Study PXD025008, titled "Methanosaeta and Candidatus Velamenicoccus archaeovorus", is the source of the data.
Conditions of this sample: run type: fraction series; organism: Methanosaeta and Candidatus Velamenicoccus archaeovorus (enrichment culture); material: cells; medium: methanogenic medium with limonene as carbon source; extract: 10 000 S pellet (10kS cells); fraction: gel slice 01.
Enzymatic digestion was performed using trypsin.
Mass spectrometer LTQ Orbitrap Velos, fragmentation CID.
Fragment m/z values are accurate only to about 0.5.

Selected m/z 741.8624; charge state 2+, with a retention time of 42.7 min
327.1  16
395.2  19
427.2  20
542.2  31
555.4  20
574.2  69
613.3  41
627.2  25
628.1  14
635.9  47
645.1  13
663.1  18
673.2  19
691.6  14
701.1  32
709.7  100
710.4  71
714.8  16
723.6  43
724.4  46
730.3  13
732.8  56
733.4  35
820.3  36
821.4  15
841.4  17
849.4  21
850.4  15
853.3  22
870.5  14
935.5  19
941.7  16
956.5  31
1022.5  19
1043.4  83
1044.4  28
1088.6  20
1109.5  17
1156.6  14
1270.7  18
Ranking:
1. IVNLSDDIAM[Oxidation]TM[Oxidation]K (prob. 0.99)
Modifications: oxidation on M10 and oxidation on M12
Elemental formula: C61H107N15O23S2
Precursor mass error: -0.2 ppm
Backbone bonds with an ion: 8 of 12
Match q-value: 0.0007
Residues the ladder does not order: I1-V2, D7-I8, T11-K13
Peak identities: y3 +TM[Oxidation]K at 395.2; y4 +M[Oxidation] at 542.2; y5 +A at 613.3; y7 +DI at 841.4; y8 +D at 956.5; y9 +S at 1043.4; y10 +L at 1156.6; y11 +N at 1270.7; y11²⁺ at 635.9; b3 +IVN at 327.1; b8 at 870.5; b10 +AM[Oxidation] at 1088.6; precursor-H2O²⁺ at 732.8; y9 isotope at 1044.4